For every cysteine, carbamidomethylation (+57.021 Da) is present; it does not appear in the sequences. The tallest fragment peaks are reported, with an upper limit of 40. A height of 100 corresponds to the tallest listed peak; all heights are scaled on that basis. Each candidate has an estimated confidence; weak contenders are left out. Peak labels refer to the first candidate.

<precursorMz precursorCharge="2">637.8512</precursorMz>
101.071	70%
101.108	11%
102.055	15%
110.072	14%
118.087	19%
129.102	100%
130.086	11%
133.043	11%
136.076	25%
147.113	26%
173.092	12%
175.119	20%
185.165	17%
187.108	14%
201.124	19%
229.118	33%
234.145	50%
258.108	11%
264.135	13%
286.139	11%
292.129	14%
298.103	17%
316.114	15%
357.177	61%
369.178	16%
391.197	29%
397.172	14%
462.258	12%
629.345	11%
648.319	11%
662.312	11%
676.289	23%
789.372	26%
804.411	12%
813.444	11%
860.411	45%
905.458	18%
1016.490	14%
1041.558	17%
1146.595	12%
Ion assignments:
y1+ +K 147.113
y2+ +S 234.145
y4+ +LD 462.258
y6+ +AD 648.319
y8+ +GV 804.411
y9+ +T 905.458
y11+ +LQ 1146.595
b8+ 813.444
b10+ +LD 1041.558
y1-H2O+ 129.102
y1-NH3+ 130.086
y10-NH3+ 1016.490
a1+ 101.108
parent-NH3++ 629.345
internal VAD 286.139
imm Q 101.071
Proposed sequence: KLQTGVADLDSK
Estimated confidence: confident
Modified residues: none
Monoisotopic mass: 1273.6878 Da
Intensity explained: 45%
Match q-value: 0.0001
Organism: Giardia intestinalis
Neutral mass: 1273.688 Da
Stretches of unproven order: L2-Q3, G5-V6, A7-D8, L9-D10

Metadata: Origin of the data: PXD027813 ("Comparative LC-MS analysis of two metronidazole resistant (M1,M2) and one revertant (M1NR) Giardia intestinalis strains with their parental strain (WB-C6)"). Sample origin: Giardia lamblia ATCC 50803. Trophozoites grown to 80% confluence in TYI-S-33, PBS-washed pellets lysed in octyl glucopyranoside/6 M urea, reduced, alkylated, on-filter trypsin digest; label-free 150 min C18 reversed-phase gradient on Q Exactive Plus Orbitrap. Experimental condition: material: trophozoite cells; medium: TYI-S-33; strain: WB-C6; genotype: parental, metronidazole sensitive. Proteolysis was carried out with trypsin. The spectra come from Q Exactive Plus, and fragmentation was by HCD.